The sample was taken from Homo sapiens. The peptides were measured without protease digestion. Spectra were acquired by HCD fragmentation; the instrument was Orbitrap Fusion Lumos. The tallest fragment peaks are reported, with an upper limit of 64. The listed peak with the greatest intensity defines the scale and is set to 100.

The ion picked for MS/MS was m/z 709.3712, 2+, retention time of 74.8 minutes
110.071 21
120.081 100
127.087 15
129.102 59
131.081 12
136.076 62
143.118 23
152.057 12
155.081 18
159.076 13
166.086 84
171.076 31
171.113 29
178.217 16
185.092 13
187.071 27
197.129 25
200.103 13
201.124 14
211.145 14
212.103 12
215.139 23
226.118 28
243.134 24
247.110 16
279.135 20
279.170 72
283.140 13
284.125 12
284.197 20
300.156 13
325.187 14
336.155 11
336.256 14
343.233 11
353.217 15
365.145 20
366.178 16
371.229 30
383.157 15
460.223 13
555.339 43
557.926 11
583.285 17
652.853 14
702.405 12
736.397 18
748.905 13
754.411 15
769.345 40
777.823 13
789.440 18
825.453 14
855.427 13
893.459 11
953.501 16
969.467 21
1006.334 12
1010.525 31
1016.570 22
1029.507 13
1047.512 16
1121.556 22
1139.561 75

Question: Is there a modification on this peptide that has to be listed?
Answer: No, there is none to report.

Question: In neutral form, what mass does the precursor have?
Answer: With 1.00728 as the proton mass, (m/z − 1.00728) × 2 = 1416.728 Da.

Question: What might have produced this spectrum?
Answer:
* VALSPQGTAQGELF, probability 99%

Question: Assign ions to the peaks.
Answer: 166.086 [y1], 279.170 [y2], 1047.512 [y10], 171.113 [b2], 284.197 [b3], 371.229 [b4], 754.411 [b8], 825.453 [b9], 953.501 [b10], 1010.525 [b11], 1139.561 [b12], 1029.507 [y10-H2O], 353.217 [b4-H2O], 736.397 [b8-H2O], 1121.556 [b12-H2O], 143.118 [a2], 343.233 [a4], 283.140 [internal PQG], 300.156 [internal GEL], 583.285 [internal PQGTAQ], 120.081 [immonium F]

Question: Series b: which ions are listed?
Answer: b2, b3, b4, b8, b9, b10, b11 and b12.

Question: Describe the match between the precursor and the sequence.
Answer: Computed m/z 709.3697, giving +2.1 ppm error.

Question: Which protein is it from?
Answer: Neutral alpha-glucosidase AB (GANAB, Q14697), residues 832 to 845.